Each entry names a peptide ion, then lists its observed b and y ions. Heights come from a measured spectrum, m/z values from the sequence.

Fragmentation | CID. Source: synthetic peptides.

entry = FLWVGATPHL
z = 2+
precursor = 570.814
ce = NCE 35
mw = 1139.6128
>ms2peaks
261.16 | 19 "b2"
269.16 | 7 "y2"
366.21 | 14 "y3"
440.74 | 40 "y8 2+"
447.24 | 39 "b3"
467.26 | 28 "y4"
497.28 | 2 "y9 2+"
505.27 | 10 "b9 2+"
538.30 | 15 "y5"
546.31 | 49 "b4"
595.32 | 100 "y6"
603.33 | 10 "b5"
674.37 | 25 "b6"
694.39 | 41 "y7"
775.41 | 10 "b7"
880.47 | 50 "y8"
1009.53 | 1 "b9"
$$$$

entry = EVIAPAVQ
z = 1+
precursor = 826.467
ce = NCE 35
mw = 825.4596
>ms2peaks
246.14 | 3 "y2"
413.24 | 5 "b4"
414.23 | 96 "y4"
485.27 | 36 "y5"
510.29 | 1 "b5"
581.33 | 12 "b6"
598.36 | 11 "y6"
680.40 | 100 "b7"
$$$$

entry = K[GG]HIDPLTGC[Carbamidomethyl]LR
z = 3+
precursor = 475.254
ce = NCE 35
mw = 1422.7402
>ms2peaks
175.12 | 1 "y1"
247.15 | 1 "b3 2+"
253.13 | 2 "y4 2+"
288.20 | 2 "y2"
303.66 | 27 "y5 2+"
304.66 | 10 "b4 2+"
353.19 | 4 "b5 2+"
380.20 | 3 "b2"
408.72 | 25 "y7 2+"
409.73 | 100 "b6 2+"
448.23 | 9 "y3"
460.25 | 69 "b7 2+"
466.24 | 3 "y8 2+"
488.76 | 4 "b8 2+"
493.29 | 3 "b3"
505.26 | 41 "y4"
522.78 | 1 "y9 2+"
568.78 | 2 "b9 2+"
591.31 | 1 "y10 2+"
606.30 | 79 "y5"
608.32 | 61 "b4"
625.32 | 2 "b10 2+"
705.37 | 3 "b5"
816.44 | 1 "y7"
818.45 | 11 "b6"
$$$$

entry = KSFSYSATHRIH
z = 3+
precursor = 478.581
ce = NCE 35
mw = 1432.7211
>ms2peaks
156.08 | 8 "y1"
269.16 | 2 "y2"
281.66 | 6 "y4 2+"
332.19 | 7 "y5 2+"
367.71 | 3 "y6 2+"
411.22 | 3 "y7 2+"
425.26 | 9 "y3"
436.71 | 2 "b8 2+"
450.23 | 2 "b4"
492.75 | 3 "y8 2+"
505.24 | 2 "b9 2+"
536.27 | 14 "y9 2+"
562.32 | 14 "y4"
583.29 | 8 "b10 2+"
609.80 | 22 "y10 2+"
613.30 | 2 "b5"
639.83 | 13 "b11 2+"
653.32 | 100 "y11 2+"
663.37 | 7 "y5"
700.33 | 1 "b6"
734.41 | 3 "y6"
771.37 | 4 "b7"
821.44 | 2 "y7"
872.41 | 1 "b8"
$$$$

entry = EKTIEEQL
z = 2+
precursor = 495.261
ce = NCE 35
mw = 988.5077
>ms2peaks
258.14 | 5 "b2"
260.16 | 19 "y2"
359.19 | 10 "b3"
389.20 | 23 "y3"
429.71 | 100 "b7 2+"
430.74 | 10 "y7 2+"
472.28 | 17 "b4"
518.25 | 15 "y4"
601.32 | 23 "b5"
631.33 | 9 "y5"
730.36 | 10 "b6"
732.38 | 12 "y6"
858.42 | 19 "b7"
$$$$

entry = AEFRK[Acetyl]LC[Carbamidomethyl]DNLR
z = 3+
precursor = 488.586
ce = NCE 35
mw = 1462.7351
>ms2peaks
201.09 | 8 "b2"
288.20 | 1 "y2"
337.68 | 2 "b5 2+"
339.16 | 3 "y5 2+"
394.23 | 11 "b6 2+"
395.70 | 2 "y6 2+"
402.25 | 11 "y3"
474.24 | 10 "b7 2+"
480.75 | 1 "y7 2+"
517.27 | 13 "y4"
531.76 | 2 "b8 2+"
558.80 | 9 "y8 2+"
588.78 | 1 "b9 2+"
632.33 | 100 "y9 2+"
674.36 | 2 "b5"
677.30 | 23 "y5"
696.86 | 4 "y10 2+"
787.45 | 3 "b6"
790.39 | 1 "y6"
$$$$

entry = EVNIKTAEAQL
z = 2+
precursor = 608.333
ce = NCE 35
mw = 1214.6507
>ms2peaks
229.12 | 9 "b2"
260.16 | 15 "y2"
331.20 | 17 "y3"
343.16 | 9 "b3"
378.72 | 1 "b7 2+"
443.24 | 6 "b8 2+"
456.25 | 28 "b4"
460.24 | 20 "y4"
478.76 | 15 "b9 2+"
494.28 | 10 "y9 2+"
531.28 | 10 "y5"
542.79 | 100 "b10 2+"
543.81 | 85 "y10 2+"
584.34 | 17 "b5"
632.33 | 15 "y6"
685.39 | 13 "b6"
756.43 | 24 "b7"
760.42 | 45 "y7"
873.50 | 9 "y8"
885.47 | 30 "b8"
956.50 | 39 "b9"
987.55 | 21 "y9"
1084.56 | 6 "b10"
1086.62 | 3 "y10"
$$$$

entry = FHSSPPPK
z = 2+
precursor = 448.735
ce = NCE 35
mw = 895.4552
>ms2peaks
147.11 | 1 "y1"
244.17 | 6 "y2"
285.13 | 79 "b2"
327.16 | 7 "b6 2+"
341.22 | 5 "y3"
372.17 | 10 "b3"
375.20 | 42 "y7 2+"
438.27 | 18 "y4"
459.20 | 2 "b4"
525.30 | 14 "y5"
556.25 | 4 "b5"
612.34 | 100 "y6"
653.30 | 3 "b6"
749.39 | 1 "y7"
750.36 | 2 "b7"
$$$$